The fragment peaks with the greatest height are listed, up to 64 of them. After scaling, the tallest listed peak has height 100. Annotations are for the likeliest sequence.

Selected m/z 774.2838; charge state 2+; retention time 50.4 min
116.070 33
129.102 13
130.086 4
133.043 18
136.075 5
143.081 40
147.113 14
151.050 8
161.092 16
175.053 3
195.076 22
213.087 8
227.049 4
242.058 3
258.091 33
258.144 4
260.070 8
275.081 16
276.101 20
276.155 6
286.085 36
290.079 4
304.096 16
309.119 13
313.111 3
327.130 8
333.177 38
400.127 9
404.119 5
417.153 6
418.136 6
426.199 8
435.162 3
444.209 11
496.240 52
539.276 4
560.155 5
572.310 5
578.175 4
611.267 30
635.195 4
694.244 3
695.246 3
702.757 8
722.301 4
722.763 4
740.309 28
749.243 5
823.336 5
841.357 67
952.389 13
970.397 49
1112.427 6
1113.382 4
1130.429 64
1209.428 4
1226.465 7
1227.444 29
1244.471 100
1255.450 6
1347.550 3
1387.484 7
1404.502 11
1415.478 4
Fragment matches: {"y1": 147.113, "y2": 276.155, "y3": 333.177, "y4": 496.240, "y5": 611.267, "y6": 740.309, "y7": 841.357, "y8": 970.397, "y9": 1130.429, "y10": 1244.471, "y11": 1404.502, "y11++": 702.757, "b2": 304.096, "b3": 418.136, "b4": 578.175, "y1-H2O": 129.102, "y1-NH3": 130.086, "y2-H2O": 258.144, "y6-H2O": 722.301, "y8-H2O": 952.389, "y9-H2O": 1112.427, "y10-H2O": 1226.465, "y10-NH3": 1227.444, "y11-NH3": 1387.484, "y11-NH3++": 694.244, "b2-H2O": 286.085, "b3-H2O": 400.127, "b4-H2O": 560.155, "a1": 116.070, "a2": 276.101, "internal C(cam)N": 275.081, "internal C(cam)E": 290.079, "C(cam) immonium": 133.043, "Y immonium": 136.075}
Top hit: (ac)-TC(cam)NC(cam)ETEDYGEK - 0.99
Modifications: acetylation on the N-terminus, carbamidomethylation on C2 and carbamidomethylation on C4
Elemental formula: C60H90N16O28S2
Monoisotopic mass: 1546.5552 Da
Share of listed intensity explained: 74%
Backbone bonds with an ion: 11 of 11
Protein match: Heterogeneous nuclear ribonucleoprotein U (HNRNPU, Q00839)
Protein positions: 388-399
Protein's organism: Homo sapiens
Observed mass: 1546.553 Da
Order taken from the database: none

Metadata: The material is from Homo sapiens. Proteolysis was carried out with trypsin. Fragmentation type: HCD.